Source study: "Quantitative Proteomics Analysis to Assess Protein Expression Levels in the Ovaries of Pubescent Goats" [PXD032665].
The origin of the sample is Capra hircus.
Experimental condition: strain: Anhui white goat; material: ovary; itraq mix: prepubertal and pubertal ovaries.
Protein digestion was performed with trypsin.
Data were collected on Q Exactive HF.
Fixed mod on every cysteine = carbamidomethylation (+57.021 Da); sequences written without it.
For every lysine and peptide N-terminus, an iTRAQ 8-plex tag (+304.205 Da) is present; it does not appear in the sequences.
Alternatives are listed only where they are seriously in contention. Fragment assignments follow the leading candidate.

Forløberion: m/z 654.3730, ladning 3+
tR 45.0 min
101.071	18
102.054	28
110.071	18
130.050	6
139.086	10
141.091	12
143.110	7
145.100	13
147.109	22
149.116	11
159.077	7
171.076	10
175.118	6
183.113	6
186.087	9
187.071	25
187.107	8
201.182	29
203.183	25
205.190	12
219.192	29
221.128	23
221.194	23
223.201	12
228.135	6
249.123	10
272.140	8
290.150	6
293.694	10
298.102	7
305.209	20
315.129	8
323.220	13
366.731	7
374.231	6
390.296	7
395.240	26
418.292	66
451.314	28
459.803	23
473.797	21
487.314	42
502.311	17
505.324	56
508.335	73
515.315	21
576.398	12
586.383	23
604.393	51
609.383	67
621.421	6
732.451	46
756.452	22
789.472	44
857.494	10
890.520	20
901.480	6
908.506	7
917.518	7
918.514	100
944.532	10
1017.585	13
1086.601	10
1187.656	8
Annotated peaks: 451.31 (y1 +K); 508.34 (y2 +G); 609.38 (y3 +T); 756.45 (y4 +F); 857.49 (y5 +T); 944.53 (y6 +S); 418.29 (b1 +L); 505.32 (b2 +S); 604.39 (b3 +V); 732.45 (b4 +Q); 789.47 (b5 +G); 918.51 (b6 +E); 1017.59 (b7 +V); 487.31 (b2-18); 586.38 (b3-18); 901.48 (b6-17); 1086.60 (b8-18); 1187.66 (b9-18); 390.30 (a1); 576.40 (a3); 890.52 (a6); 159.08 (int TG); 186.09 (int QG); 187.07 (int GE); 187.11 (int SV); 221.13 (int TF-28); 228.14 (int VQ); 249.12 (int TF); 315.13 (int QGE); 101.07 (imm(Q)); 102.05 (imm(E)); 305.21 (whole tag)
First choice: LSVQGEVSTFTGK (confident, 99%)
Mods: only the fixed ones | Formula: C73[13C]14H145N21[15N]2O27 | Monoisotopic mass: 1960.1091 Da | Precursor mass error: -6.1 ppm | Explained intensity: 67% | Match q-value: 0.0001 | Residues whose order the peaks leave open: none